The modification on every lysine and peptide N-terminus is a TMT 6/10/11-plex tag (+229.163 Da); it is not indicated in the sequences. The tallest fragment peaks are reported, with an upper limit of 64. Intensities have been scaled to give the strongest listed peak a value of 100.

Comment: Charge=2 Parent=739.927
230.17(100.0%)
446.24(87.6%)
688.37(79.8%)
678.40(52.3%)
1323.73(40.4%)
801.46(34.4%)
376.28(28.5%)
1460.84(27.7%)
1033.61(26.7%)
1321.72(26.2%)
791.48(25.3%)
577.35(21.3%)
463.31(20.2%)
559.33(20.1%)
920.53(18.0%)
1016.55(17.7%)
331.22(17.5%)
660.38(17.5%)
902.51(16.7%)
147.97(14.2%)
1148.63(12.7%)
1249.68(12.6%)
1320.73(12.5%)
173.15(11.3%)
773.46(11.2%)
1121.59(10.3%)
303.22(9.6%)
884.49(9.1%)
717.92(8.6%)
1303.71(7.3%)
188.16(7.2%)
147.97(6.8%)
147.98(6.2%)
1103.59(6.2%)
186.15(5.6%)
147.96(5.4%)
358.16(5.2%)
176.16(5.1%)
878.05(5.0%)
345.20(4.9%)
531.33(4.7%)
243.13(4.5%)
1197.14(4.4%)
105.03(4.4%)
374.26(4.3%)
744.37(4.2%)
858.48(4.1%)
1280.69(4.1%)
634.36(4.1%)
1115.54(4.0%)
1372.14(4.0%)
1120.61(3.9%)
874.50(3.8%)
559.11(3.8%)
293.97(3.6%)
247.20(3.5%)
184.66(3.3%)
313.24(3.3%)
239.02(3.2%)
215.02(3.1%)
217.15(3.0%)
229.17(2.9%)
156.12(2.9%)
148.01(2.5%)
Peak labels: tag ion at 230.17 | b2 at 446.24 | b4 at 688.37 | y4 at 678.40 | b5 at 801.46 | y1 at 376.28 | y7 at 1033.61 | y5 at 791.48 | y3 at 577.35 | y2 at 463.31 | b3 at 559.33 | y6 at 920.53 | b7 at 1016.55 | b1 at 331.22 | a4 at 660.38 | b6 at 902.51 | y8 at 1148.63 | a5 at 773.46 | a1 at 303.22 | b6-H2O at 884.49 | b8 at 1103.59 | internal DLE at 358.16 | a3 at 531.33 | internal LE at 243.13 | a6 at 874.50
Sequence: TDLEITNSK
Reliability: 99%
PTMs: only the fixed ones
Calculated mass: 1477.8394 Da
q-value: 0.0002
From protein: Phosphatidylinositol 4-phosphate 3-kinase C2 domain-containing subunit alpha (PIK3C2A, A0A8P0NR49)
Neutral mass: 1477.839 Da

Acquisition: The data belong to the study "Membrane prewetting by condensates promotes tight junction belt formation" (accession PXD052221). This one is from Canis lupus familiaris. Recorded for this sample: strain: MDCK-II. The enzyme used for digestion was trypsin. Spectra were acquired on Orbitrap Fusion Lumos.